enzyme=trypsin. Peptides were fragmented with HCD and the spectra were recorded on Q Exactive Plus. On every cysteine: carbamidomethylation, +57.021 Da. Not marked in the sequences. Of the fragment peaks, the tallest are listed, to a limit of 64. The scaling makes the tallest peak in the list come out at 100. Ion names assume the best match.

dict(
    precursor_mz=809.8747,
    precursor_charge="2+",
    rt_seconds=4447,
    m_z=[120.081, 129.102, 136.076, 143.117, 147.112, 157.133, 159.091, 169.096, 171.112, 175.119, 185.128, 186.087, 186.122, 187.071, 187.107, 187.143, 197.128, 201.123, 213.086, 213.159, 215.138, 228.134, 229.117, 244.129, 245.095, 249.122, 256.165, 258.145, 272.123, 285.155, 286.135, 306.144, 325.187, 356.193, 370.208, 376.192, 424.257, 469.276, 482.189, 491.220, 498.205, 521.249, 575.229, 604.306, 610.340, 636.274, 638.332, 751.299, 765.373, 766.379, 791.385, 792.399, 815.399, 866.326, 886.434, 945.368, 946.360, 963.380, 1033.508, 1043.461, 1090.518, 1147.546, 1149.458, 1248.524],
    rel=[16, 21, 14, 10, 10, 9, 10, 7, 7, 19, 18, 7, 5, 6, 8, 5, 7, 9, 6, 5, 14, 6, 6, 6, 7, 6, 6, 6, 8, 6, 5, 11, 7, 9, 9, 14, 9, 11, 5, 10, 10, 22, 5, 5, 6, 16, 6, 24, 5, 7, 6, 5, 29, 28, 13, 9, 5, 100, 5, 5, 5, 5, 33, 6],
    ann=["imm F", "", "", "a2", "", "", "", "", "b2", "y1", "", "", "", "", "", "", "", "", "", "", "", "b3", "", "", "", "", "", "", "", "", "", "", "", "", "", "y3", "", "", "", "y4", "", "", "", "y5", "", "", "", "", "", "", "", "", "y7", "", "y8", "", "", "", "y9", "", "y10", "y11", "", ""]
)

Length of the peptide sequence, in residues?
Peptide length = 16 residues.

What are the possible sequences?
1) GLGDEGGFAPNLDSNR - 0.99